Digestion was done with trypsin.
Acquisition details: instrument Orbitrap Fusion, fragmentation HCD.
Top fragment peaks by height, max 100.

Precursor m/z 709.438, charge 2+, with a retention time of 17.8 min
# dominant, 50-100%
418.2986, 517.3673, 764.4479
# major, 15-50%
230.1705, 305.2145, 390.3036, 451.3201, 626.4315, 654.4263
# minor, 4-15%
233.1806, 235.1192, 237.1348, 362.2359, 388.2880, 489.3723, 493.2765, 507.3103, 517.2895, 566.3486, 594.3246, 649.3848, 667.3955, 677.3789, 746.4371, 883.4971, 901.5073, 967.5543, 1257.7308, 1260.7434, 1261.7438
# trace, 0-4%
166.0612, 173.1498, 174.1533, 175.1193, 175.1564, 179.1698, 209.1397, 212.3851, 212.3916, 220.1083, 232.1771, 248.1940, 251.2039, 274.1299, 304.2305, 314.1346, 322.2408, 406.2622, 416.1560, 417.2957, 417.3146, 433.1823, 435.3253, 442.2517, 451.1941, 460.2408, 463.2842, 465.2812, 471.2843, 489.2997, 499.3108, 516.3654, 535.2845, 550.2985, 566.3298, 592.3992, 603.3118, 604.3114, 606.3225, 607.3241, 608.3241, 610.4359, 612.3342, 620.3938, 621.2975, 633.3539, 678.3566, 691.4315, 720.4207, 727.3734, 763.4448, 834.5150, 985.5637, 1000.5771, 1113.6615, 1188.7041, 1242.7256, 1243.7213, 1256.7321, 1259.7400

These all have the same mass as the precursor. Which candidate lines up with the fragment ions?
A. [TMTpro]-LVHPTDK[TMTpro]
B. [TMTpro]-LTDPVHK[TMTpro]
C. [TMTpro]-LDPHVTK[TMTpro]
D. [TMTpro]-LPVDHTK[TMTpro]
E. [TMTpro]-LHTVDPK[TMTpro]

A - [TMTpro]-LVHPTDK[TMTpro].

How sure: 0.99
Peak assignments:
b1 418.2986
b2 517.3673
y4 764.4479
y1 451.3201
b3 654.4263
a1 390.3036
tag ion 305.2145
a3 626.4315
y2 566.3486
a2 489.3723
y3 667.3955
internal HP 235.1192
b6 967.5543
y3-H2O 649.3848
y5-H2O 883.4971
y4-H2O 746.4371
y5 901.5073
internal VH 237.1348
internal HPTD 451.1941
y6 1000.5771
internal PTD 314.1346
y5-H2O++ 442.2517
internal VH-CO 209.1397
b5-H2O 834.5150